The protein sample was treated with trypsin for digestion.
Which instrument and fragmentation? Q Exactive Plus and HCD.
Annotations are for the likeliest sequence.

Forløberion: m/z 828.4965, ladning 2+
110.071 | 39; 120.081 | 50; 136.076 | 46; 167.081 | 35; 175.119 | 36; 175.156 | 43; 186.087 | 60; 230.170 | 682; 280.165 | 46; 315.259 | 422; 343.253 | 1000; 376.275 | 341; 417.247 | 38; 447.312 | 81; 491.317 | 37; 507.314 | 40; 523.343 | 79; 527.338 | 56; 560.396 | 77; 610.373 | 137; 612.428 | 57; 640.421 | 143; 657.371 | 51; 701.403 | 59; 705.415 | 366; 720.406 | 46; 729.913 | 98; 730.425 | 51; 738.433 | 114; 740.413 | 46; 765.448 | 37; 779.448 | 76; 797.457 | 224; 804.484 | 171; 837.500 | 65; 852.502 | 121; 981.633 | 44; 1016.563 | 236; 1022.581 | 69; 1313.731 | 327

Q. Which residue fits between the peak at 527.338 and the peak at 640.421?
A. It works out to 113.083, which fits leucine or isoleucine (L/I) (residue mass 113.084).

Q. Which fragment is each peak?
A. y1 at 376.275; y2 at 507.314; y4 at 705.415; y5 at 804.484; y7 at 1016.563; y10 at 1313.731; y10^2 at 657.371; b1 at 343.253; b3 at 527.338; b4 at 640.421; b6 at 852.502; a1 at 315.259; a4 at 612.428; whole tag at 230.170

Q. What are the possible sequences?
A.
#1 [TMT6plex]-IPSLPDVPTMK[TMT6plex] (confidence 99%)

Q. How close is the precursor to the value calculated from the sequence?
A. Since the calculated m/z is 828.4940, the error works out to +3.1 ppm.